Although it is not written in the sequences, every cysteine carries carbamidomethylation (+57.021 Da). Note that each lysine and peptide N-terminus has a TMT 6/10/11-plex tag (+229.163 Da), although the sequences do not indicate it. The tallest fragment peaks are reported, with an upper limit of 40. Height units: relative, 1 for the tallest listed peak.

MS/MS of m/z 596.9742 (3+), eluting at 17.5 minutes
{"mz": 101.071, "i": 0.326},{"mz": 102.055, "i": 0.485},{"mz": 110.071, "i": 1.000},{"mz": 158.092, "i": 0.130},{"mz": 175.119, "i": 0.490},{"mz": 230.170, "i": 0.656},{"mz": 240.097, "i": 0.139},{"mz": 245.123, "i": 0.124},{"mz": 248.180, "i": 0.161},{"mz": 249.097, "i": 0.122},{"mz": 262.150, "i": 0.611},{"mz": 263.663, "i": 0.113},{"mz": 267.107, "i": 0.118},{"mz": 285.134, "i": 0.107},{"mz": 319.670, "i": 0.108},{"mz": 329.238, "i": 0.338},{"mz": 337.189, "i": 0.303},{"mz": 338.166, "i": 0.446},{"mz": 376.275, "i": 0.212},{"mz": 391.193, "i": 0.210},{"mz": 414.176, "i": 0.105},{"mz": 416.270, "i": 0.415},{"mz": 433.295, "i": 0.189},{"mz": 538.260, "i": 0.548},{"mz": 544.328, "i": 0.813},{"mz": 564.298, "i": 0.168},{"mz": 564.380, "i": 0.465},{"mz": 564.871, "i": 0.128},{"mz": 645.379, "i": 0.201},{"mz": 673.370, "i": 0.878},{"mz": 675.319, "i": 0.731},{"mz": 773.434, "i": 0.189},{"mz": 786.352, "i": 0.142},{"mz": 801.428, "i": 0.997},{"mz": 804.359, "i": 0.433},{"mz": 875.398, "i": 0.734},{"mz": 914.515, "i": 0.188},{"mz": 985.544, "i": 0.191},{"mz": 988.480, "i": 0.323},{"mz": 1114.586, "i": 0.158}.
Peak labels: 110.071 = imm(H) | 801.428 = b5 | 673.370 = b4 | 544.328 = b3 | 875.398 = y7 | 675.319 = y5 | 230.170 = tag ion | 262.150 = y2 | 538.260 = y4 | 175.119 = y1 | 102.055 = imm(E) | 338.166 = y5++ | 804.359 = y6 | 416.270 = b2 | 329.238 = b1 | 101.071 = imm(Q) | 988.480 = y8 | 391.193 = y3 | 645.379 = a4 | 985.544 = b7 | 773.434 = a5 | 914.515 = b6 | 1114.586 = b8 | 786.352 = y6-H2O | 158.092 = y1-NH3 | 245.123 = y2-NH3 | 249.097 = int. EH-H2O | 267.107 = int. EH | 285.134 = int. HF | 414.176 = int. EHF
Peptide call: VSQEQLAEHFESR (almost certain, 99%)
Molecular formula: C74[13C]4H122N21[15N]O26
Calculated monoisotopic mass: 1787.9005 Da
Intensity explained: 86%
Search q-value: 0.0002
From protein: 1-phosphatidylinositol 4,5-bisphosphate phosphodiesterase gamma (PLCG1, A0A8V0ZHR0)
Location: 1250-1262
Species: Gallus gallus
Precursor neutral mass: 1787.901 Da
Order taken from the database: none

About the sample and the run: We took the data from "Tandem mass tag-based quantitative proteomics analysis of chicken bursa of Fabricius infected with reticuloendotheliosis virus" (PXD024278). The biological material was derived from Gallus gallus. The sample: strain: specific-pathogen-free chicken; material: bursa of Fabricius; fraction: 5. Digestion protease: trypsin. How were the spectra acquired? On Q Exactive Plus, using HCD.